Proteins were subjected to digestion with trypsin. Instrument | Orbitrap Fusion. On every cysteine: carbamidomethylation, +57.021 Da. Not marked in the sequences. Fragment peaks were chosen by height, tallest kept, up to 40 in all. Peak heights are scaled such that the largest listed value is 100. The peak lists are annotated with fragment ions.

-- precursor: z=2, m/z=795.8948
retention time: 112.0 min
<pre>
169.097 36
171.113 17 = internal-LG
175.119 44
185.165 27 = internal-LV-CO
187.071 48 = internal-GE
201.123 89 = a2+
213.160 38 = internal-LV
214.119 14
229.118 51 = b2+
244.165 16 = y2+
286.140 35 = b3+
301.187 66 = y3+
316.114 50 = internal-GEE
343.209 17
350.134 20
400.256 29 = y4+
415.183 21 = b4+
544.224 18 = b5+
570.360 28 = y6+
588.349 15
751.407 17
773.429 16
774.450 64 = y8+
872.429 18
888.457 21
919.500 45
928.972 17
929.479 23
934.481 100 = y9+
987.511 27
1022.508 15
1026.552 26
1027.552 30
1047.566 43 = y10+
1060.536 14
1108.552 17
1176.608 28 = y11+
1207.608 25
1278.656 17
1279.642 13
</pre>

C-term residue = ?
It is lysine (K).

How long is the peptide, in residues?
Residue count: 15.

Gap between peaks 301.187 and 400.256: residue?
The separation is 99.069, consistent with valine (V) at residue mass 99.068.

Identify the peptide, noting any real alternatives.
DLGEEICGFGLVGPK
Match confidence: 99%

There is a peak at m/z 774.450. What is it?
m/z 774.450 corresponds to y8+, i.e. the last 8 residues (GFGLVGPK), charge 1+.

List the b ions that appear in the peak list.
b2, b3, b4 and b5.

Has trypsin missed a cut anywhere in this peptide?
No, none.

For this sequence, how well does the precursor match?
Error -0.6 ppm vs. calculated m/z 795.8952.